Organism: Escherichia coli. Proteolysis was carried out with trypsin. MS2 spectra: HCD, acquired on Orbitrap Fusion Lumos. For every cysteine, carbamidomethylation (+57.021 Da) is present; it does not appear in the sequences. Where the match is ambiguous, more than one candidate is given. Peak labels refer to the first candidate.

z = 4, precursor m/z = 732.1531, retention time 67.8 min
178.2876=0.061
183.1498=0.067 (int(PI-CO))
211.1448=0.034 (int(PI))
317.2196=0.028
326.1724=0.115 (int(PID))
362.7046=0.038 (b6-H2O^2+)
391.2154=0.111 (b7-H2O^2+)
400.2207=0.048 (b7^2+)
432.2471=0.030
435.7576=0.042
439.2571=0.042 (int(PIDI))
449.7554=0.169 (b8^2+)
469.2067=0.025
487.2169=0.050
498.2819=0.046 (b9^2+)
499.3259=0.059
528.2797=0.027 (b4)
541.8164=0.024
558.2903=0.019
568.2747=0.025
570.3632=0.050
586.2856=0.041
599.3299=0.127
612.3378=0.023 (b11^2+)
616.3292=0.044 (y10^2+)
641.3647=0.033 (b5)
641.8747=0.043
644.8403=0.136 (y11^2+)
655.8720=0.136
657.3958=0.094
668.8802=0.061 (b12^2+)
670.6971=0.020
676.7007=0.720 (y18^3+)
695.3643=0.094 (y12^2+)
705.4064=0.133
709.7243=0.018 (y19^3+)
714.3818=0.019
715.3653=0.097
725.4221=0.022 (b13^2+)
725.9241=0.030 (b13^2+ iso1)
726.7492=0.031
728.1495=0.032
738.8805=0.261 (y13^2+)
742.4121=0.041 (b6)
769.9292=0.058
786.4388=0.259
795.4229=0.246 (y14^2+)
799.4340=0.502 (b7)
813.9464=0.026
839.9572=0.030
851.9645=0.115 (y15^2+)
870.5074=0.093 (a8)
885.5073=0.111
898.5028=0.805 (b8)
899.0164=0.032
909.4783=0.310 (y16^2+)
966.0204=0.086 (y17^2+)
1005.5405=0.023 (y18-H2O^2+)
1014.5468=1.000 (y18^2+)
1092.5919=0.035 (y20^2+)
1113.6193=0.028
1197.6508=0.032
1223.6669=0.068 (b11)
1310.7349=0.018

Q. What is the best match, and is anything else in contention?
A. RIEELTGVPIDIISTGPDRTETMILR (0.99)

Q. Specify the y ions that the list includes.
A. y10, y11, y12, y13, y14, y15, y16, y17, y18, y19 and y20.

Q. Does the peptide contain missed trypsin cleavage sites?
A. n = 2; after R1 and R19.